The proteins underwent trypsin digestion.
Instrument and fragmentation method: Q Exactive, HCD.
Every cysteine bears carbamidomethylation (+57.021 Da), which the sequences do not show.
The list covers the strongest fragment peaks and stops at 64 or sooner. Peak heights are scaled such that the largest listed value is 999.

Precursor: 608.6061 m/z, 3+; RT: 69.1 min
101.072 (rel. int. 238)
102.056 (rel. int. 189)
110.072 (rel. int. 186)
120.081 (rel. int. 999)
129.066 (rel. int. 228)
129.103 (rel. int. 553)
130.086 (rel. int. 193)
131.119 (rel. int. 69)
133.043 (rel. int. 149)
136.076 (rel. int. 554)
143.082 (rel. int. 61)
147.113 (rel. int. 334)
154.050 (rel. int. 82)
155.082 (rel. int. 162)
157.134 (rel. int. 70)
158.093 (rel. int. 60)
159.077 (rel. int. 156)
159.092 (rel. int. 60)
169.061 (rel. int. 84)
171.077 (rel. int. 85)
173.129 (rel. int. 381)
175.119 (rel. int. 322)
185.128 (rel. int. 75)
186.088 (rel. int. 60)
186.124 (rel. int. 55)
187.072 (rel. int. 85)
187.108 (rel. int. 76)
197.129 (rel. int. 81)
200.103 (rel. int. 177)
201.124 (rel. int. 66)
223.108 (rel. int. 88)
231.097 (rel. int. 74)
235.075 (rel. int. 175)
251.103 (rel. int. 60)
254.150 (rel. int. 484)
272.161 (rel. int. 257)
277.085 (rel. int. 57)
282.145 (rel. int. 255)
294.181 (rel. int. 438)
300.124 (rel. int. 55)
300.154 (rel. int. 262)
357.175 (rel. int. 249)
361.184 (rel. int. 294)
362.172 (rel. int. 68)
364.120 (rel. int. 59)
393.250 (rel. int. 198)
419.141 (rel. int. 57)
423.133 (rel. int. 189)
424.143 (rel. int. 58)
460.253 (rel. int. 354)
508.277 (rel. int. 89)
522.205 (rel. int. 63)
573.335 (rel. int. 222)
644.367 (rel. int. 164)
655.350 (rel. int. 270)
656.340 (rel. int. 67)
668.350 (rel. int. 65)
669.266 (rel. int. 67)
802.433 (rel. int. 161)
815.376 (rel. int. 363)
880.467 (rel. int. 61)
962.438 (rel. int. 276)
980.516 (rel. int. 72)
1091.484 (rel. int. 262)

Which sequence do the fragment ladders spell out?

The precursor's neutral mass is 1822.796 Da, given m/z 608.6061 and charge 3+.

The y ladder begins at 19.018 (water plus a proton) and is read from the C-terminus:
y1 147.113: +128.095 = K
y2 294.181: +147.068 = F
y3 393.250: +99.069 = V
y4 508.277: +115.027 = D
y5 655.350: +147.073 = F
y6 815.376: +160.026 = C(+57.02)
y7 962.438: +147.062 = F
y8 1091.484: +129.046 = E
Remaining mass between the last y ion and MH+: 732.32 = a gap, left open

b series, N-terminal end first, starting from the mass of a proton (1.007):
b? 187.072: +186.065 = a gap, perhaps W, or A + D, or E + G
b? 300.154: +113.082 = L/I
b? 357.175: +57.021 = G

From b 357.175, y 1091.484 and the neutral mass: 376.15 = a gap, left open

From these steps alone: <186.065>LG<376.15>EFCFDVFK. Leu and Ile weigh the same, so both are written L.

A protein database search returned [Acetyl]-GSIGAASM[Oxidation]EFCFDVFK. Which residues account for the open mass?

[Acetyl]-GS accounts for the 186.065 gap (calc. 186.064).
AASM[Oxidation] accounts for the 376.15 gap (calc. 376.142).
Its calculated mass is 1822.791 Da, and the precursor gives 1822.796.

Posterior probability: 99%
Annotated peaks: internal-GA-CO = 101.072 | Imm-E = 102.056 | Imm-F = 120.081 | internal-GA = 129.066 | y1-H2O = 129.103 | y1-NH3 = 130.086 | Imm-C(cam) = 133.043 | internal-AA = 143.082 | y1 = 147.113 | a2 = 159.077 | b2-H2O = 169.061 | internal-SI-CO = 173.129 | b2 = 187.072 | y3^2 = 197.129 | internal-GAA = 200.103 | internal-SI = 201.124 | internal-SM[Oxidation] = 235.075 | a3 = 272.161 | internal-M[Oxidation]E = 277.085 | b3-H2O = 282.145 | y2 = 294.181 | b3 = 300.154 | b4 = 357.175 | internal-FDV = 362.172 | internal-SM[Oxidation]E = 364.120 | y3 = 393.250 | internal-CFD = 423.133 | y4 = 508.277 | internal-CFDV = 522.205 | y5 = 655.350 | y6 = 815.376 | y7 = 962.438 | y8 = 1091.484